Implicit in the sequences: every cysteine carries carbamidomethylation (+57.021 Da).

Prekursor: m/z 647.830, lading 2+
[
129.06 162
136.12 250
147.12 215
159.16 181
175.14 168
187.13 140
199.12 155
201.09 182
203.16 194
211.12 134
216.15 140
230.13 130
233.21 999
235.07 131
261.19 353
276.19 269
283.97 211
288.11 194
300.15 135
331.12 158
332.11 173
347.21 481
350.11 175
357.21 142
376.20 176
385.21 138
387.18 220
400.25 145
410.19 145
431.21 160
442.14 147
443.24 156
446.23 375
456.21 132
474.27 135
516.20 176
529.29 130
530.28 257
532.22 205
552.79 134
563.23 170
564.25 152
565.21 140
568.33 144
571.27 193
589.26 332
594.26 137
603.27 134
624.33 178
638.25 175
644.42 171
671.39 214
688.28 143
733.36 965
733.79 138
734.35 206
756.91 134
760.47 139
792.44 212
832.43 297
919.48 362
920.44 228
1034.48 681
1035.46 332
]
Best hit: LFDSVSAEVAEK [0.99]
Elemental formula: C57H91N13O21
Monoisotopic mass: 1293.6452 Da
Intensity explained: 40%
Bonds covered: 8 of 11
Taxon: Trichodesmium erythraeum
Neutral mass: 1293.645 Da
Marked peaks: y1 at 147.12; a2 at 233.21; b2 at 261.19; y2 at 276.19; y3 at 347.21; b3 at 376.20; y4 at 446.23; y7 at 733.36; y8 at 832.43; y9 at 919.48; y9 isotope at 920.44; y10 at 1034.48; y10 isotope at 1035.46

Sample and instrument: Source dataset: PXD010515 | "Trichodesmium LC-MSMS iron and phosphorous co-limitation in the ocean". This one is from Trichodesmium erythraeum IMS101. Conditions of this sample: strain: IMS101. Digestion: trypsin. Instrument for these spectra: Orbitrap Fusion. MS2 resolution: low (0.5 m/z tolerance).